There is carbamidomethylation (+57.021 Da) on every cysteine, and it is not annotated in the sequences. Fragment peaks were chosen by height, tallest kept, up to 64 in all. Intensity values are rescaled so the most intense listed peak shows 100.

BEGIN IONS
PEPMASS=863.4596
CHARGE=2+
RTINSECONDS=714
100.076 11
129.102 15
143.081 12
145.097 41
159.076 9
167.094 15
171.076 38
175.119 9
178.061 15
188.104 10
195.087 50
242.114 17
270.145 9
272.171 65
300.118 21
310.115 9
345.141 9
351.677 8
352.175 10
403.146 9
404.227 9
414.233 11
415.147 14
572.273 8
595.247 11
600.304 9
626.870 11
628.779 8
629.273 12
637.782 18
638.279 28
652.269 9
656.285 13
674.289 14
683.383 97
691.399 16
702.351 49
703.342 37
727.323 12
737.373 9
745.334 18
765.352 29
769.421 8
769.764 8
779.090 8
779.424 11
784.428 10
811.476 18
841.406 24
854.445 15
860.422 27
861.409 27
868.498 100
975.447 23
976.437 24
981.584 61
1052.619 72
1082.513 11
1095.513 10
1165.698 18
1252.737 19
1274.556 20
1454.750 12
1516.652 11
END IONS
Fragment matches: 159.076 -> b2; 175.119 -> y1; 272.171 -> y2; 345.141 -> b4; 403.146 -> SADE internal; 626.870 -> y12²⁺; 656.285 -> b7-H2O; 674.289 -> b7; 683.383 -> y6; 691.399 -> y13²⁺; 727.323 -> b8-H2O; 745.334 -> b8; 784.428 -> y15²⁺; 811.476 -> y7; 854.445 -> precursor-H2O²⁺; 868.498 -> y8; 981.584 -> y9; 1052.619 -> y10; 1165.698 -> y11; 1252.737 -> y12; 1454.750 -> b15
What it could be:
* ASADESLALGKPGKEPR (prob. 99%)
Formula: C73H124N22O26
Theoretical neutral mass: 1724.9057 Da
Share of listed intensity explained: 45%
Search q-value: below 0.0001
Measured neutral mass: 1724.905 Da

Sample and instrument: The sample was digested using trypsin. The instrument was Orbitrap Exploris 480.